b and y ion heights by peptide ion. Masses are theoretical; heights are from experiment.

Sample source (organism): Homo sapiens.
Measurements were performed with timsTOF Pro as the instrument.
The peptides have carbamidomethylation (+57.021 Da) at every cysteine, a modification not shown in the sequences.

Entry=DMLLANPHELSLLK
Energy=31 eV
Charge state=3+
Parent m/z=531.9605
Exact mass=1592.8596
MZ  int  label
360.1588  76  b3
420.2529  100  y7 2+
468.7793  83  y8 2+
702.4396  36  y6
839.4985  65  y7
936.5513  79  y8
1050.5942  48  y9
1121.6313  48  y10

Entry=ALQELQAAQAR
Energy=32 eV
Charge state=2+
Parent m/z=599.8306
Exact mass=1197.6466
MZ  int  label
313.1870  25  b3
374.2146  71  y3
442.2296  45  b4
445.2518  44  y4
516.2889  59  y5
555.3137  51  b5
644.3475  88  y6
683.3723  33  b6
754.4094  25  b7
757.4315  100  y7
825.4465  30  b8
886.4741  34  y8
1014.5327  30  y9

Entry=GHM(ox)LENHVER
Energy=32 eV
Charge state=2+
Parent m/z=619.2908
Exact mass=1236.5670
MZ  int  label
195.0876  84  b2
540.2889  88  y4
654.3318  49  y5
698.2927  80  b6
783.3744  56  y6
835.3516  100  b7
896.4584  50  y7
1043.4939  36  y8
1063.4625  42  b9

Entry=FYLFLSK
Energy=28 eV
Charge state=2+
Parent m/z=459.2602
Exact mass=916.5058
MZ  int  label
311.1390  57  b2
347.2289  100  y3
494.2973  93  y4
607.3813  56  y5
684.3755  39  b5
770.4447  67  y6

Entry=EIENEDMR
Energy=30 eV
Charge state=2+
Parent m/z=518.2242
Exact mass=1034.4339
MZ  int  label
306.1594  50  y2
421.1864  80  y3
550.2289  58  y4
664.2719  100  y5
793.3145  89  y6

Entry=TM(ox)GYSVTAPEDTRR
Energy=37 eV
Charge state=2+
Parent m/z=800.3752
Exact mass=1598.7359
MZ  int  label
432.2677  100  y3
676.3373  92  y5
756.3232  48  b7
773.3900  43  y6
844.4272  22  y7
945.4749  57  y8
1131.5753  31  y10

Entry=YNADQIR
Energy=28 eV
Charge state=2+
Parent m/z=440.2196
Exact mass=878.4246
MZ  int  label
278.1135  44  b2
416.2616  59  y3
531.2885  59  y4
602.3256  100  y5
705.3203  55  b6
716.3686  78  y6

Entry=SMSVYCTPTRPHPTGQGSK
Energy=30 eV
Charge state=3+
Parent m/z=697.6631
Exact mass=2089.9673
MZ  int  label
306.1118  58  b3
631.8336  81  y12 2+
682.3575  98  y13 2+
762.3728  91  y14 2+
811.4057  69  y8
829.3219  66  b7
843.9045  64  y15 2+
908.4584  51  y9
936.9547  100  y17 2+

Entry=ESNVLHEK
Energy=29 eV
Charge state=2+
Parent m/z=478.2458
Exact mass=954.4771
MZ  int  label
413.2143  100  y3
526.2984  86  y4
625.3668  76  y5
680.3362  54  b6
739.4097  79  y6
809.3788  36  b7
826.4418  66  y7

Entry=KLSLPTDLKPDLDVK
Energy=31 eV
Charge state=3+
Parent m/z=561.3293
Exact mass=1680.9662
MZ  int  label
246.1812  68  y2
343.6896  100  y6 2+
474.2922  67  y4
620.8428  50  y11 2+
640.4028  35  b6
686.3719  64  y6
755.4298  43  b7
768.4376  7  b14 2+
814.4669  61  y7
868.5139  14  b8
927.5510  57  y8
1042.5779  45  y9
1143.6256  33  y10
1240.6783  30  y11

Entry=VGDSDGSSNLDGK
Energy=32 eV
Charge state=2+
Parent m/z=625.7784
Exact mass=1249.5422
MZ  int  label
474.1831  42  b5
546.2882  58  y5
633.3203  38  y6
777.3737  41  y8
892.4006  85  y9
979.4327  55  y10
1094.4596  37  y11
1151.4811  100  y12

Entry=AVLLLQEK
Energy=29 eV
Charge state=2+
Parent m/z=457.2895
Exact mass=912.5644
MZ  int  label
284.1969  34  b3
404.2140  27  y3
517.2980  47  y4
630.3821  100  y5
743.4662  76  y6

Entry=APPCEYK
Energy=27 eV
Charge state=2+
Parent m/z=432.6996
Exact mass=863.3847
MZ  int  label
310.1761  65  y2
439.2187  40  y3
599.2494  32  y4
696.3021  100  y5
793.3549  84  y6

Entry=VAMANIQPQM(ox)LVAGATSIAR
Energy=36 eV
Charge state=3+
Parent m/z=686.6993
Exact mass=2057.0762
MZ  int  label
302.1533  31  b3
373.1904  25  b4
446.2722  28  y4
487.2333  16  b5
547.3198  38  y5
553.3054  63  y11 2+
600.3174  47  b6
617.3347  21  y12 2+
618.3569  59  y6
665.8610  37  y13 2+
675.3784  67  y7
728.3760  30  b7
746.4155  100  y8
845.4839  37  y9
953.4873  24  b9
958.5680  43  y10
1312.6752  15  b12
1330.7147  20  y13